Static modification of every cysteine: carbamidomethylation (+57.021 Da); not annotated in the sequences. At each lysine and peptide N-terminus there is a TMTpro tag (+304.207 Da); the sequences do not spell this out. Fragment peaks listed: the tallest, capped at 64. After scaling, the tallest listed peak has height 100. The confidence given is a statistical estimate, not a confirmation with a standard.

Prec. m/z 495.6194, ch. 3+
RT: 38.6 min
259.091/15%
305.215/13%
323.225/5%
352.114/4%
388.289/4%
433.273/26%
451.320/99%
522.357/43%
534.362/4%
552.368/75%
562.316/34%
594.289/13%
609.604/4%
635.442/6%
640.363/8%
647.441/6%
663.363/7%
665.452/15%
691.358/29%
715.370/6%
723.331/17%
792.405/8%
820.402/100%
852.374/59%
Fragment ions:
820.402	b4
451.320	y1
552.368	y2
562.316	b2
691.358	b3
433.273	b1
665.452	y3
259.091	int. EE
305.215	whole tag
792.405	a4
663.363	a3
647.441	y3-H2O
534.362	y2-H2O
Peptide candidates:
#1 QEEELTK (secure)
Mods: only the fixed ones
Cleavages seen: 6 of 6
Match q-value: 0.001
Species: Homo sapiens
Order taken from the database: none

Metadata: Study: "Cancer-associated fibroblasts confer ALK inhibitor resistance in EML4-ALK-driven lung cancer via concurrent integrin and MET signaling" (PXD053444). The biological source of the sample is Homo sapiens. The peptides result from digestion with trypsin. For these measurements the instrument was Q Exactive.